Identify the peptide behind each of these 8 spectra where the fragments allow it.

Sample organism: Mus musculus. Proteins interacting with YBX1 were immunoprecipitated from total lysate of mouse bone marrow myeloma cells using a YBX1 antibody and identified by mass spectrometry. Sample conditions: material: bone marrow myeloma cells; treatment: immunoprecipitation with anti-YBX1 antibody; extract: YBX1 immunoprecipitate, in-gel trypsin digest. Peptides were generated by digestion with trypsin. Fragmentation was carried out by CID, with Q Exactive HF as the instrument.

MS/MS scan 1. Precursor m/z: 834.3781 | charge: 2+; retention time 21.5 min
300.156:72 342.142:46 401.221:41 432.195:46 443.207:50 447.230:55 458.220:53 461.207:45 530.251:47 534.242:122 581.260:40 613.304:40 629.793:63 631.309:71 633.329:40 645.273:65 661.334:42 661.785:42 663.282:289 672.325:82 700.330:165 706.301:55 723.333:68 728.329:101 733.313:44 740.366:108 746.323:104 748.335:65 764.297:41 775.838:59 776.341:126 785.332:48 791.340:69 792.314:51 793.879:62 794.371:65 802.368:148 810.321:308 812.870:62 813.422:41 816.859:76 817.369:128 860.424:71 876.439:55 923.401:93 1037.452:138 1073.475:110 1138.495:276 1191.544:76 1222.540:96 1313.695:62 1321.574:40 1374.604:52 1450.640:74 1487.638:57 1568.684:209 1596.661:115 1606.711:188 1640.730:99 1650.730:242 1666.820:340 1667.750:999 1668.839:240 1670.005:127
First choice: VAEFT[-18.0106]TNLM[+15.9949]EEEEK
Certainty: high, 85%
Modifications: dehydration on T5 and oxidation on M9
Molecular formula: C71H110N16O28S
Protein match: Myosin-9 (Myh9, Q8VDD5)
Observed mass: 1666.742 Da
Peak identities: y4 at 534.242; y5 at 663.282; y6 at 810.321; y7 at 923.401; y8 at 1037.452; y9 at 1138.495; y13 at 1568.684; b3 at 300.156; b4 at 447.230; b6 at 631.309; y5-H2O at 645.273; y6-CH4SO at 746.323; y6-H2O at 792.314; y13-H2O²⁺ at 775.838; y13-NH3²⁺ at 776.341; b6-H2O at 613.304; b7-NH3 at 728.329; b12-H2O at 1374.604; p at 1667.750; EFT[-18.0106]T internal at 461.207

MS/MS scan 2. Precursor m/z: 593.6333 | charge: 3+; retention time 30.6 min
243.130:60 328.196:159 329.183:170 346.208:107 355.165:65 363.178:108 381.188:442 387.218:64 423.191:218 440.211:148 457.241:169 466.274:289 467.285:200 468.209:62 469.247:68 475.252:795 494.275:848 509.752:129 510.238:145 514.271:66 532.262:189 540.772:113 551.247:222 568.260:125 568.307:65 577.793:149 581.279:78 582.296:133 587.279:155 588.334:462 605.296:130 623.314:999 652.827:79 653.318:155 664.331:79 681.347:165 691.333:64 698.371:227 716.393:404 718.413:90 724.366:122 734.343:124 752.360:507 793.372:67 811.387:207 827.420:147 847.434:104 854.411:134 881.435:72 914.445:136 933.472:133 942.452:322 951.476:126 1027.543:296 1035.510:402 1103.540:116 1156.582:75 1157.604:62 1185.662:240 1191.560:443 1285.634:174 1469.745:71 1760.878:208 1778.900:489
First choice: HATALEELSE[-18.0106]QLEQAK
Certainty: low, 55%
Alternatives: HATALEELS[-18.0106]EQLEQAK - very low, 30%
Protein match: Myosin-10 (Myh10, Q61879)
Observed mass: 1777.878 Da
Peak identities (top candidate): y3 at 346.208; y4 at 475.252; y5 at 588.334; y6 at 716.393; y7 at 827.420; y8 at 914.445; y9 at 1027.543; y9²⁺ at 514.271; y10 at 1156.582; y11 at 1285.634; y13 at 1469.745; b4 at 381.188; b5 at 494.275; b6 at 623.314; b7 at 752.360; b10²⁺ at 532.262; b11 at 1191.560; b12²⁺ at 652.827; y3-H2O at 328.196; y3-NH3 at 329.183; y4-H2O at 457.241; b4-H2O at 363.178; b6-H2O at 605.296; b7-H2O at 734.343; b8-H2O at 847.434; b11-H2O²⁺ at 587.279; a5 at 466.274; a7 at 724.366; p at 1778.900; LSE[-18.0106]Q internal at 440.211

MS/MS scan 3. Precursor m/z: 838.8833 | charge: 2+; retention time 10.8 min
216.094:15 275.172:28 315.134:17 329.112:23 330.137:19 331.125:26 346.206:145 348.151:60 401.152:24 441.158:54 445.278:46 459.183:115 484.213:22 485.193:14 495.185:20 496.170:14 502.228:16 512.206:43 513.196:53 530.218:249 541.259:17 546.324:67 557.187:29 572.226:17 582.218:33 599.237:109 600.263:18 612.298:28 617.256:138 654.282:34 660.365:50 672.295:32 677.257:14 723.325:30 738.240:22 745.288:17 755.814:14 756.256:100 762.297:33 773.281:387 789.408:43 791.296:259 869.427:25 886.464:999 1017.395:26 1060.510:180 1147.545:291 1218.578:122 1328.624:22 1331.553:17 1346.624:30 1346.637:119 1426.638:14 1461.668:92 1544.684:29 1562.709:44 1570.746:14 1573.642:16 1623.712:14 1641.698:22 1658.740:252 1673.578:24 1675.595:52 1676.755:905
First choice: no peptide assigned
Observed mass: 1675.752 Da

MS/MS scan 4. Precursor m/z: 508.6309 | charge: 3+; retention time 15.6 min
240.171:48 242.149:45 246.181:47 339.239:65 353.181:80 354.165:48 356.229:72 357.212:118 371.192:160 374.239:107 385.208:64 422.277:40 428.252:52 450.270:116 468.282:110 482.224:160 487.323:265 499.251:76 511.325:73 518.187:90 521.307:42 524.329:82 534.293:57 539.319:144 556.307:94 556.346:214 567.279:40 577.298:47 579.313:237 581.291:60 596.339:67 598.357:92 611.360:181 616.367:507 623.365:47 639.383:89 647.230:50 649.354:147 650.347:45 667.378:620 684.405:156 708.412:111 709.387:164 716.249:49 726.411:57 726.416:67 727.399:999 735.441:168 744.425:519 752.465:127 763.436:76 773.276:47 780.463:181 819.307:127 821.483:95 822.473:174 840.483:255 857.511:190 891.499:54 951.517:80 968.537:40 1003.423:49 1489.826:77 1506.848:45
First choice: no reliable match
Observed mass: 1522.871 Da

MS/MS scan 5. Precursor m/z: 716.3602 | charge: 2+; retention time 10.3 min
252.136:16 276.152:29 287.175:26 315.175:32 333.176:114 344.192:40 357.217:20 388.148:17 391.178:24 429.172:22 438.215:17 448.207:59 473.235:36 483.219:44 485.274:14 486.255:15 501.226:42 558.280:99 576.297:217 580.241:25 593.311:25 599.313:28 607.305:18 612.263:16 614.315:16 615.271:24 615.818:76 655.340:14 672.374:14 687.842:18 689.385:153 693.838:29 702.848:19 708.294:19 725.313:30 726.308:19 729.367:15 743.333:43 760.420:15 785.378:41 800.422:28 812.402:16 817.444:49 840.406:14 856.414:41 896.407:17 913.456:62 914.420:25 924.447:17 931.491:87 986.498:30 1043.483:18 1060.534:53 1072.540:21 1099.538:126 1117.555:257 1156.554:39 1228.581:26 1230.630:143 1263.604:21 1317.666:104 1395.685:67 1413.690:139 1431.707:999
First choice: GGSLGENQIKDEK[+57.0215]
Certainty: very low, 30%
Alternatives: GGSLGENQIKDE[+57.0215]K - very low, 25%; GGSLGENQIK[+57.0215]DEK - very low, 10%; GGSLGENQIKD[+57.0215]EK - very low, 10%
Observed mass: 1430.706 Da
Peak identities (top candidate): y2 at 333.176; y3 at 448.207; y4 at 576.297; y5 at 689.385; y6 at 817.444; y7 at 931.491; y8 at 1060.534; y9 at 1117.555; y10 at 1230.630; y10²⁺ at 615.818; y11 at 1317.666; y12²⁺ at 687.842; b6 at 501.226; b7 at 615.271; b8 at 743.333; b9 at 856.414; b11 at 1099.538; b12 at 1228.581; y4-H2O at 558.280; y6-NH3 at 800.422; y7-H2O at 913.456; y8-NH3 at 1043.483; y10-NH3²⁺ at 607.305; b6-H2O at 483.219; b8-H2O at 725.313; b8-NH3 at 726.308; a6 at 473.235; p at 1431.707; GENQ internal at 429.172; QIKD internal at 485.274; IKDE internal at 486.255

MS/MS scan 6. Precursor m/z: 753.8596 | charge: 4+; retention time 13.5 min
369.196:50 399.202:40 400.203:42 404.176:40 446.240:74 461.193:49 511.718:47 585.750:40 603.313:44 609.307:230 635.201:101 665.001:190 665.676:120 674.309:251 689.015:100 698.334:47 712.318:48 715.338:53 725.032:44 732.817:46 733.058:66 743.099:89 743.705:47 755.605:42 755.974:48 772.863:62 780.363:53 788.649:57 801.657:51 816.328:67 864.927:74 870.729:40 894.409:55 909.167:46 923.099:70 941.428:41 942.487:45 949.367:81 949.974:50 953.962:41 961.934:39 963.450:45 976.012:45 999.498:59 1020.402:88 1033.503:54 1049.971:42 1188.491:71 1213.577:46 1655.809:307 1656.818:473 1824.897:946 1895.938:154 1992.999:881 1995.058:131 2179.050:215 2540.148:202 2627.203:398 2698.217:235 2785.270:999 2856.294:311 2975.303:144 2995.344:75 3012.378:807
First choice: [+57.0215]-VASASGGSC[+57.0215]DAPAPAPFNHRPGSHLDSHR
Certainty: low, 40%
Observed mass: 3011.409 Da
Peak identities: y14 at 1656.818; y16 at 1824.897; y17 at 1895.938; y18 at 1992.999; y18³⁺ at 665.001; y20 at 2179.050; y21³⁺ at 780.363; y24 at 2540.148; y25 at 2627.203; y26 at 2698.217; y27 at 2785.270; y28 at 2856.294; b8 at 674.309; b10 at 949.367; b11 at 1020.402; b13 at 1188.491; y5-H2O at 609.307; y12-NH3²⁺ at 698.334; b9-H2O at 816.328; p at 3012.378

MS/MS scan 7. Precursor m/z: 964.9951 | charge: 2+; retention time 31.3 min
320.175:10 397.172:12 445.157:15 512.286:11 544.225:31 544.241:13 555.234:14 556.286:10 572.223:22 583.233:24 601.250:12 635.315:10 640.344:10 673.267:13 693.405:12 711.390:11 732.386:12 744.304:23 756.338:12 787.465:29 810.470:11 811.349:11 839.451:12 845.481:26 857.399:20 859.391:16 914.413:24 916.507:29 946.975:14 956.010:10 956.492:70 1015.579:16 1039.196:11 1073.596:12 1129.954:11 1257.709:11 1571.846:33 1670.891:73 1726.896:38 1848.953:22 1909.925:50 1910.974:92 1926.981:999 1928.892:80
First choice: unidentified
Observed mass: 1927.976 Da

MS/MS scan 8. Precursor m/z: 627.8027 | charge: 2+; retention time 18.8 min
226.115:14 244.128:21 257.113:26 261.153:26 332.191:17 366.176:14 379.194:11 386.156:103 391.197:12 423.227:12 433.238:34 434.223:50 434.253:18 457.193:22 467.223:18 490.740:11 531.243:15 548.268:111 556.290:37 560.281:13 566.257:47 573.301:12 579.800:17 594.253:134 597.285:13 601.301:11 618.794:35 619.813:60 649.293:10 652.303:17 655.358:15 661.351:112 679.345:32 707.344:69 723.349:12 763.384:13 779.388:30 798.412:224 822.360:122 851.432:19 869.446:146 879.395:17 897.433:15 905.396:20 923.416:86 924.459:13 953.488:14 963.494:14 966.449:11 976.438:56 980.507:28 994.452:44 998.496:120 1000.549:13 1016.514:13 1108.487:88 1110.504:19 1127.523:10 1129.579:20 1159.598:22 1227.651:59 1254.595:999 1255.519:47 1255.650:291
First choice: [+27.9949]-DLEAHIDTANK
Certainty: high, 85%
Modifications: formylation on the N-terminus
Molecular formula: C52H83N15O21
Protein match: Myosin-9 (Myh9, Q8VDD5)
Observed mass: 1253.591 Da
Peak identities: y2 at 261.153; y3 at 332.191; y4 at 433.238; y5 at 548.268; y6 at 661.351; y7 at 798.412; y8 at 869.446; y9 at 998.496; y10²⁺ at 556.290; b2 at 257.113; b3 at 386.156; b4 at 457.193; b5 at 594.253; b6 at 707.344; b7 at 822.360; b8 at 923.416; b9 at 994.452; b10 at 1108.487; y2-NH3 at 244.128; y5-NH3 at 531.243; y7-NH3²⁺ at 391.197; y8-H2O at 851.432; y9-H2O²⁺ at 490.740; b8-H2O at 905.396; b9-H2O at 976.438; a5 at 566.257; a6 at 679.345; a9 at 966.449; p-H2O²⁺ at 618.794; p at 1254.595; HID internal at 366.176; HIDT internal at 467.223